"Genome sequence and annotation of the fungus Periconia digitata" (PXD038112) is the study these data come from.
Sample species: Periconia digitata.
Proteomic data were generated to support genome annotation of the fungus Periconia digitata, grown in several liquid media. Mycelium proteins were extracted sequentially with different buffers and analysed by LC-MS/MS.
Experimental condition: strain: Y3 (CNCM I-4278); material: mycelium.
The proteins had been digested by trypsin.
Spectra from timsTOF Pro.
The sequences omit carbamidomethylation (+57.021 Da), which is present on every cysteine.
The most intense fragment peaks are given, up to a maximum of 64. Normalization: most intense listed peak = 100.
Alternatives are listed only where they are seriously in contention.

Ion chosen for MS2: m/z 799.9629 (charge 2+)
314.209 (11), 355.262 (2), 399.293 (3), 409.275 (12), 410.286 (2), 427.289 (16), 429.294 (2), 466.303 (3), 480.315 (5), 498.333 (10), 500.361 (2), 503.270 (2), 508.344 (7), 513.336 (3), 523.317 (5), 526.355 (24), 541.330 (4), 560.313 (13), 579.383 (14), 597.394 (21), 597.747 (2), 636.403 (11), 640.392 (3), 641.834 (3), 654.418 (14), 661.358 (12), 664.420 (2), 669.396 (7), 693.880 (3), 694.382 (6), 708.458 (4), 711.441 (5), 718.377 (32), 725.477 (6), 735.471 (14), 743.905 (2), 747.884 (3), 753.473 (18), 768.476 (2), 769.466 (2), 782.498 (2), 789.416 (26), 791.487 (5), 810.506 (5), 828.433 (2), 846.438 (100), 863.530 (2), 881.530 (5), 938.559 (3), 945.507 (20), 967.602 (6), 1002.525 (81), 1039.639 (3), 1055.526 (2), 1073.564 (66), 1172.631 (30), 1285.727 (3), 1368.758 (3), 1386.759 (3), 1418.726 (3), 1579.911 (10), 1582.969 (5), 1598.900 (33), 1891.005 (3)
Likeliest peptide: LVTIVAGVGAGTGASVAR
ID confidence: near certain, 99%
Calculated mass: 1597.9152 Da; Error: -2.4 ppm; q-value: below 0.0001; From protein: NAD(P)-binding protein (PDIGIT_LOCUS842, A0A9W4XDG4); Protein positions: 5-22; Species: Periconia digitata; Residues whose order the peaks leave open: L1-V2, G13-R18
Identified fragments:
314.209: b3
399.293: a4
409.275: b4-H2O
427.289: b4
508.344: b5-H2O
526.355: b5
560.313: y6
579.383: b6-H2O
597.394: b6
636.403: b7-H2O
654.418: b7
661.358: y7
693.880: y16(2+)
718.377: y8
735.471: b8-H2O
753.473: b8
789.416: y9
810.506: b9
828.433: y10-H2O
846.438: y10
863.530: b10-H2O
881.530: b10
938.559: b11
945.507: y11
1002.525: y12
1073.564: y13
1172.631: y14
1285.727: y15
1368.758: y16-H2O
1386.759: y16